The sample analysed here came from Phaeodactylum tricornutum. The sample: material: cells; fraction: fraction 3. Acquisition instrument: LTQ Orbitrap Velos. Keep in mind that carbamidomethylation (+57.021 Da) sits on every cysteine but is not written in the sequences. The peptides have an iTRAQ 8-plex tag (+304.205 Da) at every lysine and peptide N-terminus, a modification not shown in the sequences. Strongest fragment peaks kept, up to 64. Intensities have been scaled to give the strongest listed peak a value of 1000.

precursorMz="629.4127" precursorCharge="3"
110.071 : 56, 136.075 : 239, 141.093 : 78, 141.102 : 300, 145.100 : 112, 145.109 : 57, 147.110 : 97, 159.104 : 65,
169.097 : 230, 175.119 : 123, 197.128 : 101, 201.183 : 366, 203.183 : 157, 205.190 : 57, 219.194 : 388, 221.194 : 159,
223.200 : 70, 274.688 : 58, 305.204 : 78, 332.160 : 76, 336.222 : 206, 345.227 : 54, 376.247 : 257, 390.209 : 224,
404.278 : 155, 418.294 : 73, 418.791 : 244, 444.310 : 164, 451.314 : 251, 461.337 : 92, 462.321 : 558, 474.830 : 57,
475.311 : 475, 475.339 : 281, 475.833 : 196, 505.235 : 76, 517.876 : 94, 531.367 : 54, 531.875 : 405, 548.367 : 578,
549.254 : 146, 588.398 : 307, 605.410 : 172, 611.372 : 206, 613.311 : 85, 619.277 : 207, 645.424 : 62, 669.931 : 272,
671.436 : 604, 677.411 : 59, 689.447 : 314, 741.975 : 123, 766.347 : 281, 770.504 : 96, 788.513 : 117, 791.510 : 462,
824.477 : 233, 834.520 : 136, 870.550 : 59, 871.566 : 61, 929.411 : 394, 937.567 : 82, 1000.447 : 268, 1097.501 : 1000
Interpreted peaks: 451.314 -> y1; 548.367 -> y2; 274.688 -> y2^2; 677.411 -> y3; 824.477 -> y4; 937.567 -> y5; 741.975 -> y7^2; 404.278 -> b1; 418.791 -> b2^2; 475.339 -> b3^2; 531.875 -> b4^2; 605.410 -> b5^2; 669.931 -> b6^2; 475.833 -> b3^2 13C
Best match: VKLIFEPK
Probability correct: 99%
Other candidates: none found
Modified residues: only the fixed ones
Elemental formula: C69[13C]21H152N19[15N]3O20
Order not fixed by the main ion series: none